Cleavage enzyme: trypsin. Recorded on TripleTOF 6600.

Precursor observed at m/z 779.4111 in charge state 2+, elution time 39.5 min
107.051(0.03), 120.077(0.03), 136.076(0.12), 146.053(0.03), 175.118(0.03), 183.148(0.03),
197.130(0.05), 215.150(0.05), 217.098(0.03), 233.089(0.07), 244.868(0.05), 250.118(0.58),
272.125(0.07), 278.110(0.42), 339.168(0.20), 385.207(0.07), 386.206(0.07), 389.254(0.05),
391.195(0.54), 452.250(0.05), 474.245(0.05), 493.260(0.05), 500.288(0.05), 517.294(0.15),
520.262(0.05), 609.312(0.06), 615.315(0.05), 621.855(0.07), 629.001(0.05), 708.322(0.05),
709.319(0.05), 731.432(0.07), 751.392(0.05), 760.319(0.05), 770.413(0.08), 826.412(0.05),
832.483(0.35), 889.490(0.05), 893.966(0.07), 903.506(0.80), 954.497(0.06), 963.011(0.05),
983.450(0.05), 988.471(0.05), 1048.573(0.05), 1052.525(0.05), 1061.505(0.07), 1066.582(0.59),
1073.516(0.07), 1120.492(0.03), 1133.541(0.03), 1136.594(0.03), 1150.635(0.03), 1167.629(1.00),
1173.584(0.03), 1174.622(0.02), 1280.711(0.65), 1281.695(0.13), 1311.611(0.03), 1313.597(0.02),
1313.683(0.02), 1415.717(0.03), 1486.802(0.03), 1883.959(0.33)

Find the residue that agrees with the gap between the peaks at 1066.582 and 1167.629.
Observed difference: 101.047. Matching residue: threonine (T). Residue mass: 101.048.

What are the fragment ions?
517.294 [y4]; 731.432 [y6]; 832.483 [y7]; 903.506 [y8]; 1066.582 [y9]; 1167.629 [y10]; 1280.711 [y11]; 278.110 [b2]; 391.195 [b3]; 386.206 [y3-H2O]; 1048.573 [y9-H2O]; 708.322 [b6-H2O]; 709.319 [b6-NH3]; 1136.594 [b10-H2O]; 250.118 [a2]; 770.413 [parent-H2O 2+]; 136.076 [immonium Y]

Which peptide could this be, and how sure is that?
NYITYATTLLQEK
ID confidence: 99%
Lower-ranked matches: none

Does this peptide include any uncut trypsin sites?
No missed cleavages.

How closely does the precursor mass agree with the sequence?
Theoretical m/z 779.4116; mass error -0.6 ppm.